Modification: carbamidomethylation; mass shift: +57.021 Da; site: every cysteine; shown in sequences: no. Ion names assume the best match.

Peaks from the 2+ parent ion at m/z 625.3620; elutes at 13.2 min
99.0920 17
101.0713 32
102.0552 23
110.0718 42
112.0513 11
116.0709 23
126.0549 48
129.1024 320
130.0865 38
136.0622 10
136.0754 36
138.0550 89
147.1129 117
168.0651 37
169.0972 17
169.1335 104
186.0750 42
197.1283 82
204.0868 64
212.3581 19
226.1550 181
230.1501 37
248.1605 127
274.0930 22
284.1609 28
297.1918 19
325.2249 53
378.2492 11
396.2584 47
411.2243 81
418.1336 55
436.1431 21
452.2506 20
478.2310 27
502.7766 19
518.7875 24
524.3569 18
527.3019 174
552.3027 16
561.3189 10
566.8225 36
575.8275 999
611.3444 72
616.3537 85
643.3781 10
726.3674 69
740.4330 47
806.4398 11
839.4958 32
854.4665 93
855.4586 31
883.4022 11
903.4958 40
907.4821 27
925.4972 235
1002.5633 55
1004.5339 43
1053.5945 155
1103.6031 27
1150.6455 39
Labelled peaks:
575.8275 → y_10++
129.1024 → y_1-H2O
925.4972 → y_8
226.1550 → internal-PK
527.3019 → y_9++
1053.5945 → y_9
248.1605 → y_2
147.1129 → y_1
169.1335 → a_2
854.4665 → y_7
616.3537 → p-H2O++
197.1283 → b_2
411.2243 → y_3
611.3444 → y_5
726.3674 → y_6
1002.5633 → b_9
325.2249 → b_3
396.2584 → b_4
740.4330 → b_7
1150.6455 → y_10
130.0865 → y_1-NH3
230.1501 → y_2-H2O
136.0754 → imm(Y)
566.8225 → y_10-H2O++
839.4958 → b_8
1103.6031 → b_10
907.4821 → y_8-H2O
518.7875 → y_9-NH3++
297.1918 → internal-PKA
524.3569 → b_5
552.3027 → b_10++
378.2492 → b_4-H2O
ID: VPKAKDTVYTK
Posterior probability: 99%
Close rivals: none found
Bond coverage: 10 of 10
Organism: Homo sapiens
Precursor neutral mass: 1248.709 Da

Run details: The sample under study is from Homo sapiens. Recorded for this sample: material: breast milk. The fragments were produced by HCD.